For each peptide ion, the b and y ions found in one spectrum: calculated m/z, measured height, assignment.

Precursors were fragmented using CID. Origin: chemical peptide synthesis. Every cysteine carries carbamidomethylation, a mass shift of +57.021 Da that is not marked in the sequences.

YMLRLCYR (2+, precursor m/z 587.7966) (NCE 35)
1000.4743   0.631 (b7)
880.4822   0.018 (y6)
837.4109   0.438 (b6)
767.3981   0.018 (y5)
677.3803   0.175 (b5)
611.2970   1.000 (y4)
564.2963   0.474 (b4)
506.2650   0.140 (y7++)
500.7408   0.035 (b7++)
498.2129   0.491 (y3)
440.7447   0.298 (y6++)
419.2091   0.070 (b6++)
408.1952   0.053 (b3)
384.2027   0.105 (y5++)
339.1938   0.035 (b5++)
338.1823   0.211 (y2)
295.1111   0.351 (b2)
175.1190   0.140 (y1)

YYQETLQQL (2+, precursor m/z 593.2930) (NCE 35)
1054.4840   0.190 (b8)
926.4254   0.410 (b7)
859.4520   0.020 (y7)
798.3668   0.580 (b6)
731.3934   0.170 (y6)
685.2828   0.310 (b5)
602.3508   0.200 (y5)
584.2351   1.000 (b4)
501.3031   0.310 (y4)
455.1925   0.150 (b3)
388.2191   0.340 (y3)
327.1339   0.050 (b2)
260.1605   0.210 (y2)

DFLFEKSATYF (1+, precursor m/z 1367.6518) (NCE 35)
1252.6249   0.370 (y10)
1202.5729   1.000 (b10)
1105.5564   0.100 (y9)
1039.5095   0.410 (b9)
992.4724   0.100 (y8)
938.4618   0.350 (b8)
867.4247   0.290 (b7)
845.4039   0.100 (y7)
780.3926   0.160 (b6)
716.3614   0.190 (y6)
652.2977   0.250 (b5)
523.2551   0.080 (b4)

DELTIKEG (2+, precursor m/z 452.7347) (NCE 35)
829.4302   0.070 (b7)
700.3876   0.120 (b6)
660.3926   0.940 (y6)
572.2926   0.260 (b5)
547.3086   1.000 (y5)
459.2086   0.150 (b4)
446.2609   0.240 (y4)
415.2187   0.460 (b7++)
395.2213   0.040 (y7++)
358.1609   0.400 (b3)
350.6974   0.030 (b6++)
333.1768   0.280 (y3)
330.7000   0.070 (y6++)
245.0768   0.770 (b2)
205.0819   0.110 (y2)

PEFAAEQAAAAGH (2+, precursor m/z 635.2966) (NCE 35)
1172.5331   0.080 (y12)
1114.5164   0.130 (b12)
1057.4949   0.130 (b11)
1043.4905   1.000 (y11)
986.4578   0.200 (b10)
915.4207   0.230 (b9)
896.4221   0.620 (y10)
844.3835   0.220 (b8)
825.3849   0.880 (y9)
773.3464   0.230 (b7)
754.3478   0.770 (y8)
645.2878   0.140 (b6)
625.3052   0.260 (y7)
586.7702   0.060 (y12++)
522.2489   0.110 (y11++)
516.2453   0.240 (b5)
497.2467   0.390 (y6)
448.7147   0.010 (y10++)
445.2082   0.240 (b4)
426.2096   0.310 (y5)
413.1961   0.020 (y9++)
377.6776   0.020 (y8++)
374.1711   0.410 (b3)
355.1725   0.260 (y4)
284.1353   0.180 (y3)
249.1270   0.010 (y6++)
227.1026   0.340 (b2)
213.0982   0.110 (y2)